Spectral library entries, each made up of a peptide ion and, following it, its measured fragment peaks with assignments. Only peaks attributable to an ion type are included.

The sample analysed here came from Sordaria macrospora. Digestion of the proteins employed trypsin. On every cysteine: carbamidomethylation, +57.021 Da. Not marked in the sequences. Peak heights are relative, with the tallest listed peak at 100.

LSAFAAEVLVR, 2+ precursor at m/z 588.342
<pre>
86.097 54 imm. L/I
120.081 21 imm. F
173.128 18 a2+
175.119 14 y1+
183.113 33 b2-H2O+
191.118 19 int(AF-CO)
201.124 19 b2+
219.113 16 int(AF)
254.150 42 b3-H2O+
257.161 2 y2-NH3+
272.160 11 b3+
274.187 5 y2+
288.134 3 int(SAF-H2O)
290.150 6 int(AFA)
300.156 3 int(AEV)
306.144 9 int(SAF)
370.246 3 y3-NH3+
377.182 8 int(SAFA)
387.272 9 y3+
486.340 20 y4+
615.385 28 y5+
686.420 74 y6+
757.457 100 y7+
904.525 57 y8+
975.566 42 y9+
1044.589 2 y10-H2O+
1062.590 26 y10+
</pre>
Confidence: high

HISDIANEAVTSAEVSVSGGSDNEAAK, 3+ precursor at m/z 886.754
<pre>
201.087 7 int(EA)
218.149 5 y2+
251.151 6 b2+
288.119 6 int(SAE)
289.187 7 y3+
389.166 11 int(TSAE)
440.711 12 b8++
476.230 21 b9++
525.764 27 b10++
532.275 8 y5+
566.295 8 b5+
610.797 12 y13++
637.326 12 b6+
734.333 8 y7+
751.370 8 b7+
791.351 23 y8+
848.373 58 y9+
880.417 19 b8+
917.394 5 y10-H2O+
935.406 100 y10+
951.456 43 b9+
1034.471 21 y11+
1050.518 58 b10+
1121.509 50 y12+
1133.555 16 b11-H2O+
1151.564 35 b11+
1202.580 28 y13-H2O+
1220.581 20 y13+
1238.608 6 b12+
1291.609 35 b13-H2O+
1309.632 8 b13+
1349.620 11 y14+
1420.637 7 y15+
1438.674 17 b14+
1537.752 6 b15+
1606.745 6 b16-H2O+
</pre>
Confidence: high

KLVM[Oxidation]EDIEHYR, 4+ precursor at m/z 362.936
<pre>
102.055 33 imm. E
110.072 55 imm. H
136.076 7 imm. Y
175.119 38 y1+
201.123 35 int(DI-CO)
224.176 6 b2-H2O+
225.160 20 b2-NH3+
227.065 7 int(ED-H2O)
229.118 7 int(DI)
242.186 9 b2+
245.077 9 int(ED)
313.259 6 a3+
323.244 15 b3-H2O+
324.225 16 b3-NH3+
338.181 80 y2+
341.254 71 b3+
424.292 21 b4-CH4SO+
472.215 14 y7-H2O++
475.240 100 y3+
604.284 68 y4+
717.364 34 y5+
832.393 15 y6+
943.424 6 y7-H2O+
</pre>
Confidence: high

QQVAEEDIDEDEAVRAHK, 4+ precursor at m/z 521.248
<pre>
147.112 8 y1+
201.088 6 int(AE)
217.082 10 int(ED-CO)
227.066 5 int(ED-H2O)
239.114 6 b2-H2O+
240.098 10 b2-NH3+
245.076 13 int(ED)
257.124 10 b2+
338.181 8 b3-H2O+
339.166 20 b3-NH3+
356.192 10 b3+
360.104 5 int(DED)
405.732 6 y7++
409.218 9 b4-H2O+
410.203 12 b4-NH3+
427.229 8 b4+
463.246 11 y8++
511.312 6 y4+
518.762 11 y9-H2O++
538.261 8 b5-H2O+
539.250 5 b5-NH3+
556.271 12 b5+
610.380 5 y5+
681.416 11 y6+
699.337 8 y12++
782.332 26 b7-H2O+
800.342 20 b7+
810.459 9 y7+
925.487 11 y8+
1054.525 30 y9+
1151.537 26 y10-H2O+
1169.545 100 y10+
1282.638 23 y11+
</pre>
Confidence: high